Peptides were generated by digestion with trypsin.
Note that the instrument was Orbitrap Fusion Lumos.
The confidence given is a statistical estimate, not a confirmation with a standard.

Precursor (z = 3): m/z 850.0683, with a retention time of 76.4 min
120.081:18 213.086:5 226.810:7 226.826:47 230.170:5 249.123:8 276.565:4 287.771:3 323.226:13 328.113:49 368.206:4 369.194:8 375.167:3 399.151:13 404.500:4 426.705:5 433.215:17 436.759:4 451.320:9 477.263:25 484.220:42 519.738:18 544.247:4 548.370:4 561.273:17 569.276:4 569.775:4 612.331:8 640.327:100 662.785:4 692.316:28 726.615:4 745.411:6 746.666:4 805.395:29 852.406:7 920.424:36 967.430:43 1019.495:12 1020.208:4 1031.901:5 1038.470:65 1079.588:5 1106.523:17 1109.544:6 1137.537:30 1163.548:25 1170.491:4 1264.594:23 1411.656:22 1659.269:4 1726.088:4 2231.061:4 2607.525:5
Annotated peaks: 433.22 y4 | 561.27 y5 +Q | 692.32 y6 +M | 805.40 y7 +I | 920.42 y8 +D | 1019.50 y9 +V | 1106.52 y10 +S | 1163.55 y11 +G | 1264.59 y12 +T | 1411.66 y13 +F | 477.26 b2 +(tmtpro)-GD | 640.33 b3 +Y | 852.41 b5 +PD | 967.43 b6 +D | 1038.47 b7 +A | 1137.54 b8 +V | 544.25 y5-NH3 | 612.33 a3 | 1109.54 a8 | 213.09 internal PD | 249.12 internal FT | 328.11 internal PDD | 399.15 internal PDDA | 120.08 immonium F
Candidate peptides:
  (tmtpro)-GDYPDDAVFTGSVDIMQGNSR - almost certain
Calculated monoisotopic mass: 2547.1872 Da
Error: -1.6 ppm
Matched intensity: 72%
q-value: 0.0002
Observed mass: 2547.183 Da
Residues whose order the peaks leave open: G1-D2, P4-D5, G18-R21